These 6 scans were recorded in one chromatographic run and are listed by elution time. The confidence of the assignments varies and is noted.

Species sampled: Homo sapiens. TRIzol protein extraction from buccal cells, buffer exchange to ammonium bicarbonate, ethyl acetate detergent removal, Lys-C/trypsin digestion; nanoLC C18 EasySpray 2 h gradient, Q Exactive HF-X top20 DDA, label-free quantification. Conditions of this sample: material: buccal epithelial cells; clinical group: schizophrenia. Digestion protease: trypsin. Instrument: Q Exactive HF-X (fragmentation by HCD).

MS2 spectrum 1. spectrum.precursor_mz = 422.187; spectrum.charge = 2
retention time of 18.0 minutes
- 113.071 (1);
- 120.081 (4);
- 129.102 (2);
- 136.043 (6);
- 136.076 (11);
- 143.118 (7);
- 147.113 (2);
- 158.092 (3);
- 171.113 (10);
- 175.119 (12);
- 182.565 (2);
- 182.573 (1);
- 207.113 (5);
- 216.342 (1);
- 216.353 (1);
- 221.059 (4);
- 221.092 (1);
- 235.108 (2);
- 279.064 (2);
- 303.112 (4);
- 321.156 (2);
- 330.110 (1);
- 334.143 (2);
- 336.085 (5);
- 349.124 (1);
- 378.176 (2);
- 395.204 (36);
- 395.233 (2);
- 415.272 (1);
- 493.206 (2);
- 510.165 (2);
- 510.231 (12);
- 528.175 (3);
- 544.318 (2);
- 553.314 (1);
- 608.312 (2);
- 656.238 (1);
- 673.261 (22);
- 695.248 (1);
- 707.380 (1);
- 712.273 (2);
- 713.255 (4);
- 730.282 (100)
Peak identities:
175.119 → y1 +R
395.204 → y3 +GY
510.231 → y4 +D
673.261 → y5 +M[Dioxidation]
730.282 → y6 +G
171.113 → b2 +LG
334.143 → b3 +M[Dioxidation]
158.092 → y1-NH3
321.156 → y2-NH3
378.176 → y3-NH3
493.206 → y4-NH3
656.238 → y5-NH3
712.273 → y6-H2O
713.255 → y6-NH3
143.118 → a2
221.059 → int. GM[Dioxidation]
221.092 → int. GY
279.064 → int. M[Dioxidation]D
336.085 → int. GM[Dioxidation]D
136.076 → Y immonium
Putative IDs: {"LGM[Dioxidation]DGYR": "probable, 90%"}
Bond coverage: 5 of 6; Precursor neutral mass: 842.359 Da; Residues whose order the peaks leave open: G5-Y6

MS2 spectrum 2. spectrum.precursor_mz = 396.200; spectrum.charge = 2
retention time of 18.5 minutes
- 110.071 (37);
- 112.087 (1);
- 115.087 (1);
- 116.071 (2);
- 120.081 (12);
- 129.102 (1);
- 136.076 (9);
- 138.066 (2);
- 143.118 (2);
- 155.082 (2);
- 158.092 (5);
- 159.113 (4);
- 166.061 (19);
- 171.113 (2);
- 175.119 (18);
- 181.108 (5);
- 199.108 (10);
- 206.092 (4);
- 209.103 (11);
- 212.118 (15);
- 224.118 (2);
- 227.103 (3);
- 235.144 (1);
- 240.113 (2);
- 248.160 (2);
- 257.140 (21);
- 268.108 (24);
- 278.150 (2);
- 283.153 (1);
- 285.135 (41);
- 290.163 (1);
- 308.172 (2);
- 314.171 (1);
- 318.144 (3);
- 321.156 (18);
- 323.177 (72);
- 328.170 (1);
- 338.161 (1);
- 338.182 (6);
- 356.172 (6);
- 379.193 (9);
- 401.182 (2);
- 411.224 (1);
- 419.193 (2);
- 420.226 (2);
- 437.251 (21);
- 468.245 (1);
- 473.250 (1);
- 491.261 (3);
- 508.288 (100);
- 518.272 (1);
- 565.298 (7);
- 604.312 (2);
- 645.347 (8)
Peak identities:
248.160 → y2 +TK
411.224 → y3 +Y
468.245 → y4 +G
565.298 → y5 +P
283.153 → y5++
227.103 → b2 +PE
129.102 → y1-H2O
199.108 → a2
136.076 → Y immonium
Putative IDs: {"PEPGYTK": "possible, 55%"}
Precursor neutral mass: 790.385 Da

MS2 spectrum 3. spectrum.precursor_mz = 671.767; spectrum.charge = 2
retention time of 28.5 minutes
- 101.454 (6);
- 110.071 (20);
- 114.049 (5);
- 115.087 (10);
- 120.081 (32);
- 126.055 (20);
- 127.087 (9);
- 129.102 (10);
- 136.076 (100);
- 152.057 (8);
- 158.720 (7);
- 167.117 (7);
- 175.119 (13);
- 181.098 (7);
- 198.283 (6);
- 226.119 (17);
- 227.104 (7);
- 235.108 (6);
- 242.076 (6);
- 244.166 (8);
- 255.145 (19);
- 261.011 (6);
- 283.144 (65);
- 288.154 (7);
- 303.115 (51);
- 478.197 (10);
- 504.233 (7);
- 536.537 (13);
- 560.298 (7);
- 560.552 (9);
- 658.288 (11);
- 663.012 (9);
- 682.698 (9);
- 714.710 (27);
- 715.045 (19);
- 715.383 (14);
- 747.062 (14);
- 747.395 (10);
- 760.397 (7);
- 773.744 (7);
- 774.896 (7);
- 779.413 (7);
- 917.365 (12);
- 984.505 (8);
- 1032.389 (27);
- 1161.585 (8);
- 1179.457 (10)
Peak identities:
658.288 → y5
917.365 → y8 +SGD
1032.389 → y9 +D
1179.457 → y10 +F
129.102 → y1-H2O
478.197 → y4-NH3
283.144 → a2
120.081 → F immonium
136.076 → Y immonium
Putative IDs: {"YFDSGDYNM[Dioxidation]AK": "possible, 40%"}
Precursor neutral mass: 1341.519 Da

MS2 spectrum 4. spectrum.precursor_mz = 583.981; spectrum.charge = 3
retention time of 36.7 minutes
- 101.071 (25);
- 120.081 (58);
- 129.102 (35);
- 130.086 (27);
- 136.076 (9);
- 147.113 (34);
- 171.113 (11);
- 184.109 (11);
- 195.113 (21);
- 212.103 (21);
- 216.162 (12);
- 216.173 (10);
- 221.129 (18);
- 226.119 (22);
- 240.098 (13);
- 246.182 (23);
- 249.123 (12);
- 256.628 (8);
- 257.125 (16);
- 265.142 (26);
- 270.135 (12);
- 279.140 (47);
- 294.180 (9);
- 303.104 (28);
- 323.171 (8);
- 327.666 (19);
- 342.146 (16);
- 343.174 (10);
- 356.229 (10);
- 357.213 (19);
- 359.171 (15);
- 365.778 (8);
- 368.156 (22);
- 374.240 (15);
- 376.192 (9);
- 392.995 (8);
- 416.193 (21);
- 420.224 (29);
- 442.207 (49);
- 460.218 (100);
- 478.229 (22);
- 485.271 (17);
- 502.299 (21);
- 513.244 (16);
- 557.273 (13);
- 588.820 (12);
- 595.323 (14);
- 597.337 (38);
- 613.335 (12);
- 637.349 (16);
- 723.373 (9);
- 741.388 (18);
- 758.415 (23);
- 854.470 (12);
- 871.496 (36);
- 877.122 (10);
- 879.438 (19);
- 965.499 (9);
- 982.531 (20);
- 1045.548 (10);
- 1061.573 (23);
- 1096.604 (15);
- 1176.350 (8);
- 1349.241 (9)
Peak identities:
147.113 → y1 +K
246.182 → y2 +V
374.240 → y3 +Q
502.299 → y4 +Q
758.415 → y6 +QQ
871.496 → y7 +L
1096.604 → y9 +PQ
597.337 → y10++ +P
212.103 → b2 +QT[Dehydrated]
359.171 → b3 +F
460.218 → b4 +T
557.273 → b5 +P
879.438 → b8 +PPQ
129.102 → y1-H2O
130.086 → y1-NH3
356.229 → y3-H2O
357.213 → y3-NH3
485.271 → y4-NH3
613.335 → y5-NH3
741.388 → y6-NH3
854.470 → y7-NH3
982.531 → y8-NH3
588.820 → y10-NH3++
637.349 → y11-NH3++
342.146 → b3-NH3
442.207 → b4-H2O
101.071 → a1
184.109 → a2
195.113 → int. PP
221.129 → int. FT-CO
226.119 → int. PQ
249.123 → int. FT
257.125 → int. QQ
323.171 → int. PPQ
420.224 → int. PPPQ
513.244 → int. QQQQ
595.323 → int. PQLQQ
120.081 → F immonium
Putative IDs: {"QT[Dehydrated]FTPPPQLQQQQVK": "likely, 70%", "QTFT[Dehydrated]PPPQLQQQQVK": "unlikely, 15%"}
The site of the modification is ambiguous.
Precursor neutral mass: 1748.921 Da

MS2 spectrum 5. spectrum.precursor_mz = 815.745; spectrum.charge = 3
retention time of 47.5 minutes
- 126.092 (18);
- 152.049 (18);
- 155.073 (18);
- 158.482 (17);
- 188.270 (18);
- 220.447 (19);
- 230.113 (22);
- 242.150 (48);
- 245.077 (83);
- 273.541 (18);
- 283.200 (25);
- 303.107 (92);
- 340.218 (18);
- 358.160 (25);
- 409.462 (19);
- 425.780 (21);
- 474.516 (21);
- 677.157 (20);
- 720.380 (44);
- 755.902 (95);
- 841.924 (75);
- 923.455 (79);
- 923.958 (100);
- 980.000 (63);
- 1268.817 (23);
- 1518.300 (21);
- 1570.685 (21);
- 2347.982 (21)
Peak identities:
720.380 → y14++
755.902 → y15++ +A
841.924 → y17++ +GD
923.455 → y18++ +Y
980.000 → y19++ +L
245.077 → b2 +DE
358.160 → b3 +L
242.150 → int. LQ
923.958 → y18++ 13C
Putative IDs: {"DELQLYGDAPGEVVPSGESGLRR picked at isotope +1": "probable, 90%"}
Bond coverage: 7 of 22; Precursor neutral mass: 2444.213 Da (M+1 peak); Residues whose order the peaks leave open: D1-E2, G7-D8, P10-R23

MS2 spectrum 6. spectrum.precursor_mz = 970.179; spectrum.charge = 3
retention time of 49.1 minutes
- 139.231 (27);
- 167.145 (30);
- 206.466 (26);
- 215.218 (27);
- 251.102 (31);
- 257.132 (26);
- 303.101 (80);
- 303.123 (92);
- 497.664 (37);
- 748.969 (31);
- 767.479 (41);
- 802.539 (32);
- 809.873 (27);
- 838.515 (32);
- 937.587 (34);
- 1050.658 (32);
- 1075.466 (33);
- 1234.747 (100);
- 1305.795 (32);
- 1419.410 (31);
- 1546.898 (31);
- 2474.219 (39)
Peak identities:
767.479 → y7
838.515 → y8 +A
937.587 → y9 +V
1050.658 → y10 +L
1234.747 → y12 +PS
1305.795 → y13 +A
251.102 → a2
Putative IDs: {"DYDPVAARQGQ[Deamidated]ETAVAPSLVAPALNKPK picked at isotope +1": "unlikely, 25%", "DYDPVAARQ[Deamidated]GQETAVAPSLVAPALNKPK picked at isotope +1": "unlikely, 25%", "DYDPVAARQGQETAVAPSLVAPALNKPK picked at isotope +2": "unlikely, 5%"}
A deamidated peptide is hard to tell from a heavier isotope of the unmodified one.
Precursor neutral mass: 2907.515 Da (M+1 peak)